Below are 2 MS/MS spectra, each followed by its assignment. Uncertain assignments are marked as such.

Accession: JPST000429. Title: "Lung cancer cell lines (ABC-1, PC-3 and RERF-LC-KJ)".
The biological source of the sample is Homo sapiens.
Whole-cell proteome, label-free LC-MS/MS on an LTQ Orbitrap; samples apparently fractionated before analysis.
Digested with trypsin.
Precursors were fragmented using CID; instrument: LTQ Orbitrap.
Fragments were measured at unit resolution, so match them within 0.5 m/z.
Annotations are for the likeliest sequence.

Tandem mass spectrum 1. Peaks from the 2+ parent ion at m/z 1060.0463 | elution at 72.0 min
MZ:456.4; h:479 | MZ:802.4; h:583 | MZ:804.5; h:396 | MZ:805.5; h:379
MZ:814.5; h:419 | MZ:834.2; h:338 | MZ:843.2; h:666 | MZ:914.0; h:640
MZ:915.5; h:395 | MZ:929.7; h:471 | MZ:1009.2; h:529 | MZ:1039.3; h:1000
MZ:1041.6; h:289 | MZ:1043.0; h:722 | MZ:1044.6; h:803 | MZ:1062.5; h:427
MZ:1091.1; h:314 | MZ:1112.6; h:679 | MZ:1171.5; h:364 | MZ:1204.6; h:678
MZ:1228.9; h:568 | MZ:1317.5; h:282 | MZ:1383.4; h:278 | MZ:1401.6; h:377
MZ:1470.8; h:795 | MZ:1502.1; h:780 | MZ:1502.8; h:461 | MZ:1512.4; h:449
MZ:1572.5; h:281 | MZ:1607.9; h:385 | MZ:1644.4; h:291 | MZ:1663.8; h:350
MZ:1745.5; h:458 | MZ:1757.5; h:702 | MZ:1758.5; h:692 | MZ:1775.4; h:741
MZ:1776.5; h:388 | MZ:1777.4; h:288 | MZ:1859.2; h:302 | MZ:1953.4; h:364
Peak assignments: none
Likeliest peptide: no confident match

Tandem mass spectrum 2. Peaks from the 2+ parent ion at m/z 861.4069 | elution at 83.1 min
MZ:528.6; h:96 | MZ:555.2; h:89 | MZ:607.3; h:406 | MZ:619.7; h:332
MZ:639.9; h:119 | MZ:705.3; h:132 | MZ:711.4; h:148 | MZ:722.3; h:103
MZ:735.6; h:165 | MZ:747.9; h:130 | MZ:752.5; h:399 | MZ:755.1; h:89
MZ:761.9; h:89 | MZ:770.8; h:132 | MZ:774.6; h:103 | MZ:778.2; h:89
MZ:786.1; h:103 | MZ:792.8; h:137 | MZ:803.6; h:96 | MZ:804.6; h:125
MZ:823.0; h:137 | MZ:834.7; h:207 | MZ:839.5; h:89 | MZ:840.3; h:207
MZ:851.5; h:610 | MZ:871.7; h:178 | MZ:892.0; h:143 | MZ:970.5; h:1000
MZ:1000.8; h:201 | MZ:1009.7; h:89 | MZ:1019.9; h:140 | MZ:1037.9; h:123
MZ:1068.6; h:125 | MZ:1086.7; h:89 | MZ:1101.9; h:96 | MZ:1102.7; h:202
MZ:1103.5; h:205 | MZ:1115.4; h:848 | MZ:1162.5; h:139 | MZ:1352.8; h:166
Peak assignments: y7 = 752.5, y8 = 851.5, y10 = 1115.4, b6 = 607.3, b9 = 970.5, b13 = 1352.8, b11-H2O = 1162.5
Likeliest peptide: DGTYAVTYVPLTAGMY, highly likely, 85%
Chemical formula: C79H116N16O25S
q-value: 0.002
Protein's organism: Homo sapiens
Order taken from the database: D1-V6, T7-Y8, P10-A13, G14-Y16